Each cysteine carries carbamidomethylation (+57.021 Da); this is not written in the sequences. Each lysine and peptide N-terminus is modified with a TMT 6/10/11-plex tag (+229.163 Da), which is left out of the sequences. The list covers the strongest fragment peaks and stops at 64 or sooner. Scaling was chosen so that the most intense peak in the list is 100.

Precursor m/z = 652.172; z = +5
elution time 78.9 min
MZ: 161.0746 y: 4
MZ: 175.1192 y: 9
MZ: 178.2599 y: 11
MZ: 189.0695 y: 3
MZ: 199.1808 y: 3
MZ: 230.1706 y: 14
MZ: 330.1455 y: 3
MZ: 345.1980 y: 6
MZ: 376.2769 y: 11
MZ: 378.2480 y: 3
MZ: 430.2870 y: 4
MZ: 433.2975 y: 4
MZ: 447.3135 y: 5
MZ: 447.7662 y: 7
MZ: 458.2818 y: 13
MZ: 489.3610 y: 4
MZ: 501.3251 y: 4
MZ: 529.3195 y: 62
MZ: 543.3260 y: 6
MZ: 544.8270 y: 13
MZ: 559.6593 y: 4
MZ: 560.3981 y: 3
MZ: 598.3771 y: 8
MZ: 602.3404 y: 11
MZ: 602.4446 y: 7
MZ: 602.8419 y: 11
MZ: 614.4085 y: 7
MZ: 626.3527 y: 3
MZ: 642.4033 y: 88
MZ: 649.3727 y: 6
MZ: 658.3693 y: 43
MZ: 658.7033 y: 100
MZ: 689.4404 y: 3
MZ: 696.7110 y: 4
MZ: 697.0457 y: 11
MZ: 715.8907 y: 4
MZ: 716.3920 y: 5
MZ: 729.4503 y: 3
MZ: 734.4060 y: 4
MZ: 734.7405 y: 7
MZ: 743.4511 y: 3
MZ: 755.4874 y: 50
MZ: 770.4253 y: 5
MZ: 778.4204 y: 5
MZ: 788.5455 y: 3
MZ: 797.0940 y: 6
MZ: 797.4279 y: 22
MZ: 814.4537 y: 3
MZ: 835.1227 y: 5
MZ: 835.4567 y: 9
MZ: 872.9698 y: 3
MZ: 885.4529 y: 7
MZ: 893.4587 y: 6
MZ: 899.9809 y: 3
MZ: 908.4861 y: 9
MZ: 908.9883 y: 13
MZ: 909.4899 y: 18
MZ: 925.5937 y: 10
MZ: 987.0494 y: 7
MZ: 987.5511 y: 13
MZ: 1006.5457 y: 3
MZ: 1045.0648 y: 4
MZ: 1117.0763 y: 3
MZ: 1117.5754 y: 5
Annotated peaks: 175.1192 y1 +R, 543.3260 y5, 544.8270 y8²⁺ +KGM, 602.3404 y9²⁺ +D, 987.0494 y14²⁺, 658.3693 y14³⁺, 696.7110 y15³⁺ +D, 734.4060 y16³⁺ +L, 797.0940 y18³⁺ +GM, 345.1980 b1 +D, 458.2818 b2 +L, 529.3195 b3 +A, 642.4033 b4 +I, 755.4874 b5 +L, 925.5937 b7 +LG, 430.2870 a2, 501.3251 a3, 614.4085 a4, 161.0746 int GM-CO, 189.0695 int GM, 770.4253 int PAEKD, 885.4529 int PAEKDD, 230.1706 intact tag, 602.8419 y9²⁺ 13C, 658.7033 y14³⁺ 13C, 734.7405 y16³⁺ 13C, 987.5511 y14²⁺ 13C
Candidates:
1. DLAILLGMLDPAEKDDKGMPVTAR (very strong, 99%)
PTMs: only the fixed ones | Formula: C135[13C]12H249N32[15N]3O42S2 | Monoisotopic mass: 3255.8179 Da | Matched intensity: 69% | Bond coverage: 14 of 23

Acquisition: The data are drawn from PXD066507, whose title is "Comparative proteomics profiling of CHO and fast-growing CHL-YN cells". The sample was taken from Cricetulus griseus. Conditions of this sample: tmt channels: CHO-K1-IgG cells, CHL-YN-IgG cells, lung tissue (triplicates); fraction: 24. Enzyme used for proteolysis: trypsin. Data were collected with HCD fragmentation on Orbitrap Fusion Lumos.